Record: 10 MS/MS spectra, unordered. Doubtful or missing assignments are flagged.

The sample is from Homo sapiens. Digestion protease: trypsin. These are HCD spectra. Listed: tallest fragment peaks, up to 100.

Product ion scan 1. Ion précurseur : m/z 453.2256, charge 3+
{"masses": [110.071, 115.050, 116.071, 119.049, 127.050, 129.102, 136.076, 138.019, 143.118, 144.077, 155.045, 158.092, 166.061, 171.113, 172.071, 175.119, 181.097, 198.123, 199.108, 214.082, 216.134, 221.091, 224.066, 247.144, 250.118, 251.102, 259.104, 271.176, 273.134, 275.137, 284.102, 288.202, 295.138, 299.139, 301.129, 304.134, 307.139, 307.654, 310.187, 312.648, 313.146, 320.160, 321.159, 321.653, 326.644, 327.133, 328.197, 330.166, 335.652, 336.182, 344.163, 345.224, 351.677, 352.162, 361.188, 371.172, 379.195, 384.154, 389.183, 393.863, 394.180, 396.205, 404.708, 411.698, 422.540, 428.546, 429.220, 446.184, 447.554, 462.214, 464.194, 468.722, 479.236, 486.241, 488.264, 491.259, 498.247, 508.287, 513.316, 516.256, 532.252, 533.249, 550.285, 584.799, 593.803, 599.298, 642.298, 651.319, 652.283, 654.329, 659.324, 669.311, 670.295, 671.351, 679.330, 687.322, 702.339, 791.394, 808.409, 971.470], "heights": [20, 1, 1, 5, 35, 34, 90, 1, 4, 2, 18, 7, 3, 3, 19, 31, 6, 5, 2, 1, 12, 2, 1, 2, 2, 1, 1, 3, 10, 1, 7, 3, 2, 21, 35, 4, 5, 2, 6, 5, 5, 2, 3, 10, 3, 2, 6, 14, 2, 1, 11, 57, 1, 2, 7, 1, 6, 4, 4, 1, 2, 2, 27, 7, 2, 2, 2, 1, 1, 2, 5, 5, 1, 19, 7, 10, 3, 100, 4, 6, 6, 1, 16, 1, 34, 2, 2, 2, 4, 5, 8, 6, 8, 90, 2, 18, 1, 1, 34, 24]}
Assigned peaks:
110.071,immonium H
136.076,immonium Y
143.118,internal GI-28
144.077,a_2
155.045,b_2-17
158.092,y_1-17
171.113,internal GI
172.071,b_2
175.119,y_1
198.123,internal SK-18
216.134,internal SK
221.091,internal YG
259.104,b_3
271.176,y_2-17
273.134,internal YH-28
288.202,y_2
299.139,internal YY-28
301.129,internal YH
327.133,internal YY
328.197,y_3-17
335.652,b_6-17^2+
336.182,y_5^2+
344.163,b_6^2+
345.224,y_3
361.188,internal SKY-18
379.195,internal SKY
384.154,internal YYG
396.205,y_9^3+
404.708,y_6^2+
429.220,internal KYH
447.554,parent-17^3+
464.194,internal YHY
486.241,y_7^2+
491.259,y_4-17
508.287,y_4
516.256,internal SKYH
532.252,b_5-18
550.285,y_8^2+
584.799,y_9-18^2+
593.803,y_9^2+
654.329,y_5-17
659.324,a_6
669.311,b_6-18
670.295,b_6-17
671.351,y_5
679.330,parent^2+
687.322,b_6
808.409,y_6
971.470,y_7
Proposed sequence: GNSKYHYYGIR, 70%; else GNSKYHYYGLR, 30%
Leucine and isoleucine cannot be told apart here.

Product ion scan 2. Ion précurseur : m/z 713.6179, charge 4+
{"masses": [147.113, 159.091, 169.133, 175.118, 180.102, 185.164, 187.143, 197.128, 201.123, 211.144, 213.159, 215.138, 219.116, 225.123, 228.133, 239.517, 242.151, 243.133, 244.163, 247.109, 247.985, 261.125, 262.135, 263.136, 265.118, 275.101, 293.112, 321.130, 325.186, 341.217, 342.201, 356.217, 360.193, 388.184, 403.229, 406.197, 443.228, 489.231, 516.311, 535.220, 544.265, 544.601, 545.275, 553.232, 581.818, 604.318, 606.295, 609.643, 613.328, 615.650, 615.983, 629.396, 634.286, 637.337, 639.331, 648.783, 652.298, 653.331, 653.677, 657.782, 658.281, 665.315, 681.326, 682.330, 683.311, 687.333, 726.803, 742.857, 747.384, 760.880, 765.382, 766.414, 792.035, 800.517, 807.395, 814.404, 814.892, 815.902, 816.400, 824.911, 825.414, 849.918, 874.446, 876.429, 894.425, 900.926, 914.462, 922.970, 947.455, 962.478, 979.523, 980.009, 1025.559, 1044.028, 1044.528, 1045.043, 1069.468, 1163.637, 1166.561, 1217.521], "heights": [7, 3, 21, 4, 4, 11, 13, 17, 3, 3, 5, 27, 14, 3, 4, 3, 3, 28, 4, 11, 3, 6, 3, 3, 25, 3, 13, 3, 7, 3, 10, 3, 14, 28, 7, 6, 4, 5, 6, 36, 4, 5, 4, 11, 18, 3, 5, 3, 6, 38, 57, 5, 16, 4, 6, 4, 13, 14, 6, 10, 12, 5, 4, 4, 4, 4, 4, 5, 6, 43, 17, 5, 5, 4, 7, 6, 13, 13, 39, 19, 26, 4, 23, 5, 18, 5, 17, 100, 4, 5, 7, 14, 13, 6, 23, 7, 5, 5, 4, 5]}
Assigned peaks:
147.113,y_1
159.091,immonium W
169.133,internal PV-28
185.164,internal VI-28
197.128,internal PV
201.123,y_2-17
211.144,internal IP
213.159,internal VI
215.138,internal IE-28
219.116,internal M[Oxidation]V-28
225.123,internal IE-18
228.133,internal VQ
243.133,internal IE
247.109,internal M[Oxidation]V
261.125,internal LM[Oxidation]
265.118,a_2
275.101,b_2-18
293.112,b_2
325.186,internal PVQ
341.217,internal LIN
342.201,internal VIE
356.217,internal IEI
360.193,internal LM[Oxidation]V
388.184,b_3-18
403.229,y_4
406.197,b_3
489.231,b_4-64
516.311,y_5
535.220,b_4-18
553.232,b_4
581.818,y_11^2+
615.650,y_17^3+
615.983,y_17^3+ iso1
629.396,y_6
634.286,b_5-18
639.331,y_12^2+
652.298,b_5
683.311,internal PVQGWD
760.880,y_14^2+
765.382,b_6
815.902,y_15-18^2+
816.400,y_15-17^2+
824.911,y_15^2+
825.414,y_15^2+ iso1
874.446,y_16^2+
894.425,b_7
914.462,y_17-17^2+
922.970,y_17^2+
1044.028,y_19^2+
Proposed sequence: EYLM[Oxidation]VIEIPVQGWDHGTTHLINAAK, 99%
PTMs: oxidation on M4 | Mass error: +1.8 ppm | From protein: Tumor necrosis factor alpha-induced protein 3 (TNFAIP3, P21580) | Location: 305-329 | Order taken from the database: E1-Y2, G12-W13, H15-H19, N22-A24

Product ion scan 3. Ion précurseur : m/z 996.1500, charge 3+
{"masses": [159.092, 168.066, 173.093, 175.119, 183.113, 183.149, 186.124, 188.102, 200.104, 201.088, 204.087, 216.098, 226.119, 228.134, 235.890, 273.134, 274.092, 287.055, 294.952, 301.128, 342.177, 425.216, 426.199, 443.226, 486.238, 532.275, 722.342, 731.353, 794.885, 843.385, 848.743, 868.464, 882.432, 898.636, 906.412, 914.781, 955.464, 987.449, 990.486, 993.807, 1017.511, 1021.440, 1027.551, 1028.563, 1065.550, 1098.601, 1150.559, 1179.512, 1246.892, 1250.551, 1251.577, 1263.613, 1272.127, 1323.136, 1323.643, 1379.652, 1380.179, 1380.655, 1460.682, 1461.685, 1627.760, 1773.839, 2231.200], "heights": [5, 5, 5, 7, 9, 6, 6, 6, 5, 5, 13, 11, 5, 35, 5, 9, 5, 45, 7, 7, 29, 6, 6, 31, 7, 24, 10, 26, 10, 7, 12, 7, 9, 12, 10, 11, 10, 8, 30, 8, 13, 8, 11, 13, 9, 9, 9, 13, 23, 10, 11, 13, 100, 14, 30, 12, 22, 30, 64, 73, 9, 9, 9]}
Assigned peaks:
159.092,immonium W
175.119,y_1
188.102,internal NT-28
216.098,internal NT
228.134,b_2
342.177,b_3
425.216,b_4-18
426.199,b_4-17
443.226,b_4
722.342,y_14-17^2+
794.885,y_15^2+
868.464,b_15^2+
906.412,y_8
1021.440,y_9
1179.512,y_11
1250.551,y_12
1263.613,y_23-17^2+
1272.127,y_23^2+
1379.652,y_25^2+
1380.655,b_12-17
1460.682,y_14
1461.685,y_14 iso1
Proposed sequence: LNNTPDSDWLQLKPLAGTDDSVVSEDR as its M+1 isotope, 65%; else LNNTPDSDWLQ[Deamidated]LKPLAGTDDSVVSEDR, 20%
Deamidation and a 13C precursor both add about 1 Da.
From protein: Zinc transporter ZIP10 (SLC39A10, Q9ULF5) | Location: 550-576

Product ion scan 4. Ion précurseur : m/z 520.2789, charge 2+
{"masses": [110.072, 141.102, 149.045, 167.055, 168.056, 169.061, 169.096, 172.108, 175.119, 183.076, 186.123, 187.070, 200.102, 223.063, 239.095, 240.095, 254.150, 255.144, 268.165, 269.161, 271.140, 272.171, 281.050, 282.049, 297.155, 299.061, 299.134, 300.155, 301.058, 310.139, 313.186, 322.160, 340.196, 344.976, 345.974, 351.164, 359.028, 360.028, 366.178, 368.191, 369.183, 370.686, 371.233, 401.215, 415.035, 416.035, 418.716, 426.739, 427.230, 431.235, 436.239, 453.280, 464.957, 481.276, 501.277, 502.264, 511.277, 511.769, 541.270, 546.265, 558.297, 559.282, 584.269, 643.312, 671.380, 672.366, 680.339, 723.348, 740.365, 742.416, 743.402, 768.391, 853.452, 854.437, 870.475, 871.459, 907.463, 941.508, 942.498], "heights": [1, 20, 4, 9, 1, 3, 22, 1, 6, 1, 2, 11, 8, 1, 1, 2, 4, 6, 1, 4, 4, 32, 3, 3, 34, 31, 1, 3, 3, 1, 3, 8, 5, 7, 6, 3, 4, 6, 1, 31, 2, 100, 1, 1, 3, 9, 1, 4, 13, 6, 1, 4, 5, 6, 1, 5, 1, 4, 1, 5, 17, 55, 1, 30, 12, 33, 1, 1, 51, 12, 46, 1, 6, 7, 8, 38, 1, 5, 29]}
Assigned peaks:
141.102,a_2
169.096,b_2
172.108,internal AQ-28
175.119,y_1
200.102,internal AQ
255.144,y_2-17
269.161,a_3
271.140,y_5-18^2+
272.171,y_2
297.155,b_3
313.186,internal QAI
340.196,a_4
351.164,b_4-17
368.191,b_4
401.215,y_3
427.230,y_8-18^2+
436.239,y_8^2+
453.280,a_5
481.276,b_5
502.264,y_4
511.277,parent-18^2+
511.769,parent-17^2+
541.270,y_5-18
559.282,y_5
672.366,y_6
743.402,y_7
768.391,b_8
853.452,y_8-18
854.437,y_8-17
871.459,y_8
942.498,y_9
Proposed sequence: PAQAIGTQ[Deamidated]PR, 99%
PTMs: deamidation on Q8 | Mass error: -2.5 ppm | From protein: Sperm acrosome-associated protein 9 (SPACA9, Q96E40) | Location: 182-191 | Order taken from the database: none

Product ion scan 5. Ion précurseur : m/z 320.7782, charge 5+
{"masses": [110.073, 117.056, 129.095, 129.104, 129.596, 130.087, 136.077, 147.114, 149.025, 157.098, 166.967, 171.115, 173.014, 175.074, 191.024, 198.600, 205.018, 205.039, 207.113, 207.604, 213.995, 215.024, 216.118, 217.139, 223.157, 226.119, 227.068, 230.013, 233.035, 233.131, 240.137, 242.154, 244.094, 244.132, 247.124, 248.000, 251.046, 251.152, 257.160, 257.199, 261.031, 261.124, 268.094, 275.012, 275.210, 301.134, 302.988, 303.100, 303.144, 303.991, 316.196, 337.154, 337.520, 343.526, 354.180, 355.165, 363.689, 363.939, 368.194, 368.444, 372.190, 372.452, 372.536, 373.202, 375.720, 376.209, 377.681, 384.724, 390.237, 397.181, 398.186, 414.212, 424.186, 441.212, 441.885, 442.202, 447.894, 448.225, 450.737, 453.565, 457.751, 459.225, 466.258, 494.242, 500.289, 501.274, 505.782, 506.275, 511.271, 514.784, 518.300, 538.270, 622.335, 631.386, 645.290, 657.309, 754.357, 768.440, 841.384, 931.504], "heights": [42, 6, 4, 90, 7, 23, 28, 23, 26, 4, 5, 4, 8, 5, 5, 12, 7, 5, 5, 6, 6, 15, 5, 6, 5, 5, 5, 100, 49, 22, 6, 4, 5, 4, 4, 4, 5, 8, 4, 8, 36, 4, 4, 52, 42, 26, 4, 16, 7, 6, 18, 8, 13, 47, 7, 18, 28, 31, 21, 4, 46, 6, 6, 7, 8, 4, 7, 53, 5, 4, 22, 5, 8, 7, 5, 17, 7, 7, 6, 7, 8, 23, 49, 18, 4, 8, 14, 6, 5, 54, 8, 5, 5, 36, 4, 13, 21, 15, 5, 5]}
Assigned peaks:
110.073,immonium H
129.104,y_1-18
129.596,y_2-17^2+
130.087,y_1-17
136.077,immonium Y
147.114,y_1
257.199,y_2-18
275.210,y_2
316.196,y_5^2+
343.526,y_8^3+
372.190,internal KQD
372.536,y_9^3+
375.720,y_6-18^2+
376.209,y_6-17^2+
384.724,y_6^2+
390.237,y_3
398.186,internal PYH
453.565,y_11^3+
459.225,internal KQDS
466.258,y_7^2+
494.242,internal HLQD
500.289,y_4-18
501.274,y_4-17
505.782,y_8-18^2+
506.275,y_8-17^2+
511.271,internal PYHL
514.784,y_8^2+
518.300,y_4
631.386,y_5
754.357,internal PYHLQD
768.440,y_6
931.504,y_7
Proposed sequence: IKQDSPYHLQDKK, 99%
PTMs: none | Mass error: +8.1 ppm | From protein: Protein AKNAD1 (AKNAD1, Q5T1N1) | Location: 402-414 | Order taken from the database: I1-K2, Q3-D4

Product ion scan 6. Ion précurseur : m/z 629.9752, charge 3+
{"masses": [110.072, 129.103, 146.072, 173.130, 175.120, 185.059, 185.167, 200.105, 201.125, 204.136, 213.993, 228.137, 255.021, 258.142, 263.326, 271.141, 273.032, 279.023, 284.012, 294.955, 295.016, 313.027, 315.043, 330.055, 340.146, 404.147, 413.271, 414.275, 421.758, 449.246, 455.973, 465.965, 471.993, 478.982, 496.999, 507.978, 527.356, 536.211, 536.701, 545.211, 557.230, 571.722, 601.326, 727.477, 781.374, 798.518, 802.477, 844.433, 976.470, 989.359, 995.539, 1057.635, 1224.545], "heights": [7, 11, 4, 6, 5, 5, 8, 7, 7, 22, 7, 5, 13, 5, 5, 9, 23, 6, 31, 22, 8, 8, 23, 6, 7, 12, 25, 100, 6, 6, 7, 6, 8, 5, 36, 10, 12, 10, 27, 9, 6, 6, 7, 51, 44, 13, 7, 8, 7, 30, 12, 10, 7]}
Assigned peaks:
110.072,immonium H
129.103,y_1-18
204.136,y_2
340.146,b_3
414.275,y_4
527.356,y_5
536.701,b_10-18^2+
727.477,y_7
798.518,y_8
989.359,b_9
Proposed sequence: AMHSETC[Carbamidomethyl]GN[Deamidated]TAVTIPLGK, 90%
PTMs: carbamidomethylation on C7 and deamidation on N9 | Mass error: +9.1 ppm | From protein: Protein AKNAD1 (AKNAD1, Q5T1N1) | Location: 58-75 | Order taken from the database: A1-H3, S4-N9, V12-T13, P15-L16, G17-K18

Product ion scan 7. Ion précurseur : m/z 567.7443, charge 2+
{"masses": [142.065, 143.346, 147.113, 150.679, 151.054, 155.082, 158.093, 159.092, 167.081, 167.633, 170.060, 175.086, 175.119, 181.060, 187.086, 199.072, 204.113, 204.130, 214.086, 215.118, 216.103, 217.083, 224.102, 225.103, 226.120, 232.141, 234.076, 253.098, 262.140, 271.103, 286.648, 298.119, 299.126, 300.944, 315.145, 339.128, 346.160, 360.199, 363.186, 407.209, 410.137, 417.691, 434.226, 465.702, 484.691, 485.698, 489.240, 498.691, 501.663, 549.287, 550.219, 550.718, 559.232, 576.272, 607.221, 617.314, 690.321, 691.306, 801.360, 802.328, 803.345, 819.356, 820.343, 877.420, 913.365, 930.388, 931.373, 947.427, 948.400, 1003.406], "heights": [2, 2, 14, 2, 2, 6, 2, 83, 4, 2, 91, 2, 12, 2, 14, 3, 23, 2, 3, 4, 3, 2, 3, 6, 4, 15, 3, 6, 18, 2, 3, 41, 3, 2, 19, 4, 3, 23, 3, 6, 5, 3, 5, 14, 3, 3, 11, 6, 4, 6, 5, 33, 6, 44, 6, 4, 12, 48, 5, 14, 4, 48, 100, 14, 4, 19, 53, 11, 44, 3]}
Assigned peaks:
158.093,y_1-17
159.092,immonium W
175.119,y_1
199.072,internal SE-18
217.083,internal SE
232.141,y_2
298.119,b_2-17
315.145,b_2
360.199,y_3
465.702,y_8-18^2+
489.240,y_4
559.232,parent-17^2+
576.272,y_5
691.306,y_6
802.328,y_7-18
820.343,y_7
930.388,y_8-18
931.373,y_8-17
948.400,y_8
Proposed sequence: WQEN[Deamidated]SEQGR, 99%
PTMs: deamidation on N4 | Mass error: +0.2 ppm | From protein: Tumor necrosis factor alpha-induced protein 3 (TNFAIP3, P21580) | Location: 356-364 | Order taken from the database: none

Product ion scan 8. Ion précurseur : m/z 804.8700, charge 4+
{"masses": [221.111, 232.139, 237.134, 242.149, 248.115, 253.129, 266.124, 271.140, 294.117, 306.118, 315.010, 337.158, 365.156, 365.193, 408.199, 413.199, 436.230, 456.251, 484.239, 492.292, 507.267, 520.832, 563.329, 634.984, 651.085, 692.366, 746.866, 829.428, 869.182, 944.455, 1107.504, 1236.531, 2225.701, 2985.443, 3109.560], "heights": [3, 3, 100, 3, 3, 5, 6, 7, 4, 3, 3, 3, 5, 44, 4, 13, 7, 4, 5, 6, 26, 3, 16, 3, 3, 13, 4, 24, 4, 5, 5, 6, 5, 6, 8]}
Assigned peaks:
232.139,y_2
237.134,b_2
266.124,internal HQ
271.140,internal QAA
337.158,internal HQA
365.193,b_3
408.199,internal HQAA
413.199,internal PLSD
436.230,b_4
484.239,internal PLSDA
492.292,y_4
507.267,b_5
563.329,y_5
692.366,y_6
829.428,y_7
944.455,y_8
Proposed sequence: VHQAAPLSDAPHDDAHGNFQYDHEAFLGR as its M+1 isotope, 50%; else VHQAAPLSDAPHDDAHGN[Deamidated]FQYDHEAFLGR, 20%; else VHQAAPLSDAPHDDAHGNFQ[Deamidated]YDHEAFLGR, 20%
From protein: Reticulocalbin-3 (RCN3, Q96D15) | Location: 34-62

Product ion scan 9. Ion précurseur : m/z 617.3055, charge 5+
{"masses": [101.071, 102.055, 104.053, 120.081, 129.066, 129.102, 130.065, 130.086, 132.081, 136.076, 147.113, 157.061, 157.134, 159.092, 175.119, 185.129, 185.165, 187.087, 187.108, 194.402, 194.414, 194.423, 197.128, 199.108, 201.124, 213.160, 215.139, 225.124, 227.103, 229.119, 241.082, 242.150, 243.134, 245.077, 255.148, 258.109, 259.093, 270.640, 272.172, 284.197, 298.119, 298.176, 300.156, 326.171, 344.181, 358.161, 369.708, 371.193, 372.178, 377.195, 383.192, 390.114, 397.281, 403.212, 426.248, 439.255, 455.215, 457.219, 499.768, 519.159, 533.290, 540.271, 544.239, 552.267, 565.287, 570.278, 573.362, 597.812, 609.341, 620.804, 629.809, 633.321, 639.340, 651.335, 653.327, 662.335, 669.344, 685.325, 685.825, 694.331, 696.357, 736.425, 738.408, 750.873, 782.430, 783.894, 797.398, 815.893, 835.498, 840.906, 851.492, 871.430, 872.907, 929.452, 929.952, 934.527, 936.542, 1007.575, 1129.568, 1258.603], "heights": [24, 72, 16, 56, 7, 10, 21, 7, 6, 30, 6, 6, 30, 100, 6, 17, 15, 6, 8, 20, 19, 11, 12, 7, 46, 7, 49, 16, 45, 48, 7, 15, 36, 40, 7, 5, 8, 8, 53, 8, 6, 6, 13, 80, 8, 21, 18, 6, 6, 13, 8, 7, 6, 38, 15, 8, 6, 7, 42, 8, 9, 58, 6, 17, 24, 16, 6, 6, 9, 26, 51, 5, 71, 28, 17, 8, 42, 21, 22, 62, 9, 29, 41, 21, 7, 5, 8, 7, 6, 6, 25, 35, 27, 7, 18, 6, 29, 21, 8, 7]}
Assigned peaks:
101.071,immonium Q
102.055,a_1
104.053,immonium M
159.092,immonium W
175.119,y_1
185.165,internal VL-28
199.108,internal TP
201.124,internal EV-28
213.160,internal VL
215.139,a_2
225.124,b_2-18
227.103,internal PE
229.119,internal EV
241.082,internal EE-18
242.150,internal LQ
243.134,b_2
245.077,internal DE
255.148,y_2-17
258.109,internal QE
259.093,internal EE
270.640,y_4^2+
272.172,y_2
326.171,b_3-18
344.181,b_3
358.161,internal LDE
369.708,y_6^2+
371.193,internal LQE
372.178,internal ELE
377.195,y_9^3+
403.212,y_3
426.248,y_7^2+
439.255,internal PEVL
499.768,y_8^2+
533.290,y_9-64^2+
540.271,y_4
544.239,internal EWLD
552.267,b_5-18
565.287,y_9^2+
570.278,b_5
597.812,y_10-64^2+
620.804,y_10-18^2+
629.809,y_10^2+
639.340,y_5
651.335,b_6-18
662.335,y_11-64^2+
669.344,b_6
685.325,y_11-18^2+
685.825,y_11-18^2+ iso1
694.331,y_11^2+
696.357,internal PEVLQE
738.408,y_6
750.873,y_12^2+
782.430,b_7
840.906,y_14-64^2+
851.492,y_7
872.907,y_14^2+
929.452,y_15^2+
934.527,y_8-64
1129.568,y_9
1258.603,y_10
Proposed sequence: ELTPEVLQEWLDELEEMM[Oxidation]LVVHMPR, 85%; else ELTPEVLQEWLDELEEM[Oxidation]MLVVHMPR, 10%
Positional isomers that this scan does not fully resolve.
PTMs: oxidation on M18 | Mass error: +1.6 ppm | From protein: Antithrombin-III (SERPINC1, P01008) | Location: 330-354 | Order taken from the database: E1-L2, P4-E5, Q8-W10, D12-E13

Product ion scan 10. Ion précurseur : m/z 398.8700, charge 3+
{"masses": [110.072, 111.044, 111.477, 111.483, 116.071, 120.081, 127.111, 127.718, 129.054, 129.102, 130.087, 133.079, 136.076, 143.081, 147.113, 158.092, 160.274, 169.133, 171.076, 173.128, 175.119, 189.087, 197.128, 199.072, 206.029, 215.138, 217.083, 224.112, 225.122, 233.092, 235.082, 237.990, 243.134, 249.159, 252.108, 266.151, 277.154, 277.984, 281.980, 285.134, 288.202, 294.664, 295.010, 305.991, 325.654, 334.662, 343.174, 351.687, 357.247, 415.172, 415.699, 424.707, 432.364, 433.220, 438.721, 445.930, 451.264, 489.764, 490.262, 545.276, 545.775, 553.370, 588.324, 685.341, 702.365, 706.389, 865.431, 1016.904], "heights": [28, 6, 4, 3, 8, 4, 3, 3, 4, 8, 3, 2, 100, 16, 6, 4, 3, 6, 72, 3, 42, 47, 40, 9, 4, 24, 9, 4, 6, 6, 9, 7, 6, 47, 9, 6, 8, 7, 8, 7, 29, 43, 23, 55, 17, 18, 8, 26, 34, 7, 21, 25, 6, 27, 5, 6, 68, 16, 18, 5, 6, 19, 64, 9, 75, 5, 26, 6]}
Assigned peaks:
110.072,immonium H
136.076,immonium Y
158.092,y_1-17
175.119,y_1
189.087,a_2
199.072,b_2-18
217.083,b_2
224.112,internal NH-28
249.159,internal LY-28
252.108,internal NH
277.154,internal LY
288.202,y_2
294.664,y_4^2+
343.174,y_5-17^2+
351.687,y_5^2+
415.172,internal YNH
424.707,y_6-17^2+
433.220,y_6^2+
451.264,y_3
489.764,y_7^2+
490.262,y_7^2+ iso1
588.324,y_4
685.341,y_5-17
702.365,y_5
865.431,y_6
Proposed sequence: [Acetyl]-SSLYNHYLR, 90%
PTMs: acetylation on the N-terminus | Mass error: +4.4 ppm | From protein: DNA-binding protein RFX2 (RFX2, P48378) | Location: 218-226 | Order taken from the database: S1-S2